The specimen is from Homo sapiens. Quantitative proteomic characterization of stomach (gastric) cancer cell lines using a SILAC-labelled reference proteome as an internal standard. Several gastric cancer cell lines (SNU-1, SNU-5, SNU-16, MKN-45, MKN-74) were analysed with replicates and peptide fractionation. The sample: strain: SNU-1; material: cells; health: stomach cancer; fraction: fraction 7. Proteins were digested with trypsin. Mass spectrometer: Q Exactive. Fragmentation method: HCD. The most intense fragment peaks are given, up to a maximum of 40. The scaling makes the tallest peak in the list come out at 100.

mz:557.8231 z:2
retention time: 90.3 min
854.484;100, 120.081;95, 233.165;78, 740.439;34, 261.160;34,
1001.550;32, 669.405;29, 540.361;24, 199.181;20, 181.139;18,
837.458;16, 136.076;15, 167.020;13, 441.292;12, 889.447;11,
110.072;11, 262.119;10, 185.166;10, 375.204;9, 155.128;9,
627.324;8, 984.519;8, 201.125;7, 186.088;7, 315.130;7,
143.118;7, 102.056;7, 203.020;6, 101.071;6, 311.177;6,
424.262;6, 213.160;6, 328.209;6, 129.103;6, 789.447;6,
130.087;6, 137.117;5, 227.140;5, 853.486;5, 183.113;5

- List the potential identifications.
  IFNAEVLFR[Label:13C(6)]
Probability: 99%
Alternative assignments: none

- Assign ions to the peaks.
  y7 854.484, imm(F) 120.081, a2 233.165, y6 740.439, b2 261.160, y8 1001.550, y5 669.405, y4 540.361, y1 181.139, y7-NH3 837.458, y3 441.292, int. FN 262.119, int. VL-CO 185.166, b3 375.204, y8-NH3 984.519, int. NA 186.088, int. NAE 315.130, imm(E) 102.056, y3-NH3 424.262, int. VL 213.160, y2 328.209

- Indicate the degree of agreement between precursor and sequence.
  The m/z should be 557.8212 in theory, so the error is +3.4 ppm.

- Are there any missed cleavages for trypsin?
  No, none.